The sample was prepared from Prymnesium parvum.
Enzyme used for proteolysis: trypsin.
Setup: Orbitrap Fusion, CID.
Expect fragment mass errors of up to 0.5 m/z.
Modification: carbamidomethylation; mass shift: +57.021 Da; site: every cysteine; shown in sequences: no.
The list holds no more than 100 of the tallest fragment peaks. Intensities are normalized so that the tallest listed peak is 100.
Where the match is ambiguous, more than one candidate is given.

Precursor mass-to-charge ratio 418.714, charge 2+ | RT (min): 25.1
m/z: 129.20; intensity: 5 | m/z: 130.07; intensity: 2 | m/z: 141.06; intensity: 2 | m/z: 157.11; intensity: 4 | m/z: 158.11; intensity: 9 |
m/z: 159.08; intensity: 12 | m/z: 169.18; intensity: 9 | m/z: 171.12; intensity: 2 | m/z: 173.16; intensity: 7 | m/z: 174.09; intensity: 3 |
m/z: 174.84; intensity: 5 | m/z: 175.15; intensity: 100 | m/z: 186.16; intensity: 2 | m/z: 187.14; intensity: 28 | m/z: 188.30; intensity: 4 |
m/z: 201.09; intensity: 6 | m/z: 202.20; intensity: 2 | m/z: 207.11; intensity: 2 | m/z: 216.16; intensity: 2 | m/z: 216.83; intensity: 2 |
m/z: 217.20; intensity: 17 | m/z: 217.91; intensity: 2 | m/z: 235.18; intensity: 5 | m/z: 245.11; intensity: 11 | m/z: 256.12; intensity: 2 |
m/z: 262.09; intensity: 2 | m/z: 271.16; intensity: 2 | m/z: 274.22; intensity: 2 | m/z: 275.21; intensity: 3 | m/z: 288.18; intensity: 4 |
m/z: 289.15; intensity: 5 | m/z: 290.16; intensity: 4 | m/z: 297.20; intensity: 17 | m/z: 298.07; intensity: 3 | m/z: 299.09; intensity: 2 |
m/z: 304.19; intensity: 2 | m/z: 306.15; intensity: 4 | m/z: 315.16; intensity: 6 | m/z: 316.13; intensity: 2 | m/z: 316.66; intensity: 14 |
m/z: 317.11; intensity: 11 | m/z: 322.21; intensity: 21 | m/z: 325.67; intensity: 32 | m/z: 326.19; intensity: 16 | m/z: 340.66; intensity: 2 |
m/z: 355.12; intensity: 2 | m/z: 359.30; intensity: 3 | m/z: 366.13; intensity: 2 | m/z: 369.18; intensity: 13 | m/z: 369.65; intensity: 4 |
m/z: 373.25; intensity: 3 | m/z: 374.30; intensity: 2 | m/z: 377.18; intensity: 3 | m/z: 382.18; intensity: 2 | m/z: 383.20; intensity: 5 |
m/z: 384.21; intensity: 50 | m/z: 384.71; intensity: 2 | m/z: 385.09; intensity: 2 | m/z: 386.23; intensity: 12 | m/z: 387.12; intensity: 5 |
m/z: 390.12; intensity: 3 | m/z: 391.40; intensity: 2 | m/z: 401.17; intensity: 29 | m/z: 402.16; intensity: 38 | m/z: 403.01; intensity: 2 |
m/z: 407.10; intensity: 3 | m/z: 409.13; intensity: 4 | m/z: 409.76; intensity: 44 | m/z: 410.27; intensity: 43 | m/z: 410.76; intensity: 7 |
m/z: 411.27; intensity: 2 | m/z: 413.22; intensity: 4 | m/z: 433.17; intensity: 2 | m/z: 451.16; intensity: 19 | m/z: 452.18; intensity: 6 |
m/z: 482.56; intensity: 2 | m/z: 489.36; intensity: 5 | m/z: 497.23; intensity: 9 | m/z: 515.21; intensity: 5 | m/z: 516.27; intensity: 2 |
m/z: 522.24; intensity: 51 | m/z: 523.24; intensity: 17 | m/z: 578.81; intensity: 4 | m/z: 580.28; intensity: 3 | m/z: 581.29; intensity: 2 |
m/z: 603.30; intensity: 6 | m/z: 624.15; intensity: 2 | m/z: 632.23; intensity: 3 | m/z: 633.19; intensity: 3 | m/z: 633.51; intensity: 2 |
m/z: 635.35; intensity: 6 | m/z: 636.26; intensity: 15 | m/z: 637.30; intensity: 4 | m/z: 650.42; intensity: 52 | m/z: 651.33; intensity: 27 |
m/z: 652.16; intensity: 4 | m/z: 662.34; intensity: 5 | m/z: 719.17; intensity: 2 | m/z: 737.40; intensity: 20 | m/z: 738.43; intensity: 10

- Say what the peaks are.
  y(1) +R (175.15), y(2) +F (322.21), y(3) +E (451.16), y(4) +A (522.24), y(5) +Q (650.42), y(5)^2 (325.67), y(6) +S (737.40), b(2) +VS (187.14), b(3) +Q (315.16), b(4) +A (386.23), b(5) +E (515.21), b(6) +F (662.34), y(1)-H2O (157.11), y(1)-NH3 (158.11), y(2)-H2O (304.19), b(2)-H2O (169.18), b(3)-H2O (297.20), b(5)-H2O (497.23), a(2) (159.08), b(4)-NH3 or y(6)^2 (369.18), parent-H2O^2 (409.76), y(3) iso1 (452.18), y(4) iso1 (523.24), y(5) iso1 (651.33), y(6) iso1 (738.43)

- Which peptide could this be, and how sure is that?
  {"VSQAEFR": "high"}